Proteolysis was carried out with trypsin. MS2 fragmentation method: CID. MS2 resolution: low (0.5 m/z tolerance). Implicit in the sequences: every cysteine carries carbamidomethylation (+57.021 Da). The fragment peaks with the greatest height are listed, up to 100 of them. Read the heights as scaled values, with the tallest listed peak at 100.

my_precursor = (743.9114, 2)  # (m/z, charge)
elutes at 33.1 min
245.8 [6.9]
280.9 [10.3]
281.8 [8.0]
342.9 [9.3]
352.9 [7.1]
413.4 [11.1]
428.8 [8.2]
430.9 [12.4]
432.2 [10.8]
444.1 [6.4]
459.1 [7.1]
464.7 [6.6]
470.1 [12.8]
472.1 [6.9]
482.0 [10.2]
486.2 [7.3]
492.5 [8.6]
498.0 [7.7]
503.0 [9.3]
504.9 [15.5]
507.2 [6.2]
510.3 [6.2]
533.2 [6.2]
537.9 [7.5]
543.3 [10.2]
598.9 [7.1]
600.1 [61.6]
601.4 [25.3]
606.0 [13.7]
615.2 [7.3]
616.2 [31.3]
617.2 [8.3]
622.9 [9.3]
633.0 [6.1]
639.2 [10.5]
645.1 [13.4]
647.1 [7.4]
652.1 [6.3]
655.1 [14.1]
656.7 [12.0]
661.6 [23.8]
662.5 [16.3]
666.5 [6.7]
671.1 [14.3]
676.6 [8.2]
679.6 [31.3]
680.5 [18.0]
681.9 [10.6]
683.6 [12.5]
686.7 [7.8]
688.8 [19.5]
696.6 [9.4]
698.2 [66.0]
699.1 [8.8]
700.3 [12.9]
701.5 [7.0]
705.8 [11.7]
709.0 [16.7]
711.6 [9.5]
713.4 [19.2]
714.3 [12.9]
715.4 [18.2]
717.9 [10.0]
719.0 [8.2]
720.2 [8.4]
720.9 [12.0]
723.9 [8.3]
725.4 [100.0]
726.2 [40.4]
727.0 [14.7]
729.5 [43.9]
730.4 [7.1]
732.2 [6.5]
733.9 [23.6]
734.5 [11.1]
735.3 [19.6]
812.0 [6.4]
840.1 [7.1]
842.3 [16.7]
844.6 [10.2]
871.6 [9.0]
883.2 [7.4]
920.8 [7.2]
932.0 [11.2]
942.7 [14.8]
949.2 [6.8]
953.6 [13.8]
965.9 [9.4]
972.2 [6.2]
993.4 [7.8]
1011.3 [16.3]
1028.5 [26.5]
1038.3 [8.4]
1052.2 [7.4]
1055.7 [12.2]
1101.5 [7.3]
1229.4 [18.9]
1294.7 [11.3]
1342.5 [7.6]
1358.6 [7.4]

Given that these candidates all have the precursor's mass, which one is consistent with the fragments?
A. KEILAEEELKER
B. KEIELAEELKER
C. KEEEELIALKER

Select C (KEEEELIALKER).

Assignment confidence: 99%
Ion assignments:
mz,ion
729.5,y6+
616.2,y5+
679.6,y11++
1229.4,y10+
842.3,y7+
645.1,b5+
498.0,b4-H2O+
1358.6,y11+
486.2,y8++
615.2,y10++
730.4,y6+ iso1